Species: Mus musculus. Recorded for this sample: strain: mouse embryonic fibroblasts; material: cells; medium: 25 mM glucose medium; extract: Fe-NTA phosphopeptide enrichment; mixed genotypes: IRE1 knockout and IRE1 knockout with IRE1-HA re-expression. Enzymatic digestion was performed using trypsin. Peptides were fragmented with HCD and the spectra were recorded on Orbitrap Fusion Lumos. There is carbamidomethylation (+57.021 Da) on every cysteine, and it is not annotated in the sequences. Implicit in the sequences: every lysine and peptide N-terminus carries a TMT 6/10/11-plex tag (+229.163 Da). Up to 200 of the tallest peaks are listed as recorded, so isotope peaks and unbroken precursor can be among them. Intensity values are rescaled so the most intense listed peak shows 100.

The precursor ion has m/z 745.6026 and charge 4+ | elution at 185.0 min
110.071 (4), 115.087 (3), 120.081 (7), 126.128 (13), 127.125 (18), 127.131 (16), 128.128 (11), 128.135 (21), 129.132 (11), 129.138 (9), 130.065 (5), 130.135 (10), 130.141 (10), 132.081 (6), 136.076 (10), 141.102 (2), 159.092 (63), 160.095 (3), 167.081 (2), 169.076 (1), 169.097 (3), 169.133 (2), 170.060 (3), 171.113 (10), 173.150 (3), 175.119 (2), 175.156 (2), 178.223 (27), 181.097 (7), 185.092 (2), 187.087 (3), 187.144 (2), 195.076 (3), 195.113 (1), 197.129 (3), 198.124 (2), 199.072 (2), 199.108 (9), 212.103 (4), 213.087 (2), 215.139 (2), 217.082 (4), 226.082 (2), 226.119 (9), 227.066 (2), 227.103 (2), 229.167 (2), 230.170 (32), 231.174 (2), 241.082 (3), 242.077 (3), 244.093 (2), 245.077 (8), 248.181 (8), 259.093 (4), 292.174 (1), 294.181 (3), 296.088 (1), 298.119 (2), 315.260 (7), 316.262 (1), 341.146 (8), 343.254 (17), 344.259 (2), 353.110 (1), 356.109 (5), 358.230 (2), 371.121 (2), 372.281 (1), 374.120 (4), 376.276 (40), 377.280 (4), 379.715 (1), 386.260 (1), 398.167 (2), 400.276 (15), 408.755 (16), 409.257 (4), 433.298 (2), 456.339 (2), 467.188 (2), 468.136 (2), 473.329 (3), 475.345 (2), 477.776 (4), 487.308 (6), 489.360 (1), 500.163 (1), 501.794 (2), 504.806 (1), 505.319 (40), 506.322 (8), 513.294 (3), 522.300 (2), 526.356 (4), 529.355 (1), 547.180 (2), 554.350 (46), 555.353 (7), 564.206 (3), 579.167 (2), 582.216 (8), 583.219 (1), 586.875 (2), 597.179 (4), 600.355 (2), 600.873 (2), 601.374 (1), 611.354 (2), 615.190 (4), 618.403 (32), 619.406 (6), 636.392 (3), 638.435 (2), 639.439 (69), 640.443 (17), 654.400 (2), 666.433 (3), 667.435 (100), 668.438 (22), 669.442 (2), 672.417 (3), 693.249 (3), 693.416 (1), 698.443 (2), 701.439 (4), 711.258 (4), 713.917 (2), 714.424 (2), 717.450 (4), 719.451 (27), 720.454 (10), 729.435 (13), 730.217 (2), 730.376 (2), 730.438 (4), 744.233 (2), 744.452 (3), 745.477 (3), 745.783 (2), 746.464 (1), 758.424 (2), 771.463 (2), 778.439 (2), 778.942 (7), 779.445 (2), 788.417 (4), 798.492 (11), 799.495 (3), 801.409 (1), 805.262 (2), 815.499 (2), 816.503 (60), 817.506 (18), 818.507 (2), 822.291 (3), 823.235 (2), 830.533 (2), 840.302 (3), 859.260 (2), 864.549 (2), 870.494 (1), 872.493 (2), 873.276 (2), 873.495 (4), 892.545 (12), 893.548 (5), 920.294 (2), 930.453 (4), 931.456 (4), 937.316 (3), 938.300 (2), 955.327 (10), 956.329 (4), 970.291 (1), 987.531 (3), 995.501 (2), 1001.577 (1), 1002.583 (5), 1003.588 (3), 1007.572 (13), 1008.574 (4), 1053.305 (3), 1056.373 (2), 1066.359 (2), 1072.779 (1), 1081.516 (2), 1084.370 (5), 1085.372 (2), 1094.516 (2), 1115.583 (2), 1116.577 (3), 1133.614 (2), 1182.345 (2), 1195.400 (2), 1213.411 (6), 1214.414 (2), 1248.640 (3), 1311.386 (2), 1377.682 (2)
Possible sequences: {"LGPGLPQDGS[Phospho]DEEDEEWPTLEK": "near certain, 99%"}
Calculated mass: 2978.3840 Da; Matched intensity: 73%; Protein match: Bystin (Bysl, O54825); Location: 88-109; Neutral mass: 2978.381 Da
Annotation:
  126.128 reporter ion
  127.125 reporter ion
  127.131 reporter ion
  128.128 reporter ion
  128.135 reporter ion
  129.132 reporter ion
  129.138 reporter ion
  130.135 reporter ion
  130.141 reporter ion
  159.092 Imm-W
  160.095 Imm-W iso1
  171.113 int(GL)
  181.097 int(PT-H2O)
  187.144 int(TL-CO)
  197.129 int(TL-H2O)
  198.124 int(PQ-CO)
  199.108 int(PT)
  212.103 int(GPG)
  215.139 int(TL)
  217.082 int(DE-CO)
  226.119 int(PQ)
  227.066 int(DE-H2O)
  230.170 intact tag
  231.174 intact tag iso1
  241.082 int(EE-H2O)
  244.093 int(QD)
  245.077 int(DE)
  259.093 int(EE)
  315.260 a(1)
  316.262 a(1) iso1
  341.146 int(PQD)
  343.254 b(1)
  344.259 b(1) iso1
  356.109 int(DEE-H2O)
  372.281 a(2)
  374.120 int(DEE)
  376.276 y(1)
  377.280 y(1) iso1
  398.167 int(PQDG)
  400.276 b(2)
  408.755 y(5)²⁺
  409.257 y(5)²⁺ iso1
  487.308 y(2)-H2O
  501.794 y(6)²⁺
  505.319 y(2)
  506.322 y(2) iso1
  526.356 a(4)
  554.350 b(4)
  555.353 b(4) iso1
  618.403 y(3)
  619.406 y(3) iso1
  639.439 a(5)
  640.443 a(5) iso1
  667.435 b(5)
  668.438 b(5) iso1
  669.442 b(5) iso2
  701.439 y(4)-H2O
  719.451 y(4)
  720.454 y(4) iso1
  798.492 y(5)-H2O
  799.495 y(5)-H2O iso1
  816.503 y(5)
  817.506 y(5) iso1
  818.507 y(5) iso2
  864.549 a(7)
  892.545 b(7)
  893.548 b(7) iso1
  1002.583 y(6)
  1003.588 y(6) iso1
  1007.572 b(8)
  1008.574 b(8) iso1
  1133.614 b(10)-H3PO4
  1248.640 b(11)-H3PO4
  1377.682 b(12)-H3PO4